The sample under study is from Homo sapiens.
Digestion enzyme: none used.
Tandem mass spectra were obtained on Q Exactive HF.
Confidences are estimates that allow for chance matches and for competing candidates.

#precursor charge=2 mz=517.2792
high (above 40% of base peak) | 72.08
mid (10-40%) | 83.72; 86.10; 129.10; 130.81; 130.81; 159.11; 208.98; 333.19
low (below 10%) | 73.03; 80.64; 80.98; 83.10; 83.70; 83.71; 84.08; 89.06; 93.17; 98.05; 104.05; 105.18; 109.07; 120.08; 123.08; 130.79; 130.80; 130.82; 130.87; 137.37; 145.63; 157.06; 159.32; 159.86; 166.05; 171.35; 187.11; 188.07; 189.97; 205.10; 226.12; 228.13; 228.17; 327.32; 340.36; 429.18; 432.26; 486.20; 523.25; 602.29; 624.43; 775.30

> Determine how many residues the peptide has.
Number of residues: 9.

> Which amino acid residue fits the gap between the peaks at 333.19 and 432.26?
gap=99.07; residue=valine (V); residue mass=99.07

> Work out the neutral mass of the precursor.
The value is 1032.544 Da, the product of (m/z − 1.00728) and 2.

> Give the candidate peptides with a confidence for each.
1) VSGMLNVKW (95%)

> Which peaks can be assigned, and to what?
205.10 = y1 +W; 333.19 = y2 +K; 432.26 = y3 +V; 187.11 = b2 +VS; 602.29 = b6; 226.12 = b3-H2O; 159.11 = a2; 228.13 = int. LN; 228.17 = int. VK; 72.08 = imm. V; 84.08 = imm. K-NH3; 86.10 = imm. L/I; 104.05 = imm. M

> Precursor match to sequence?
The expected m/z is 517.2786, making the error +1.2 ppm.

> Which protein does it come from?
Translocon-associated protein subunit beta (SSR2, P43308), residues 72 to 80.

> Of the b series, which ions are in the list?
b2 and b6.

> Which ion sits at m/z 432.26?
m/z 432.26 = y3; the last 3 residues (VKW), charge 1+.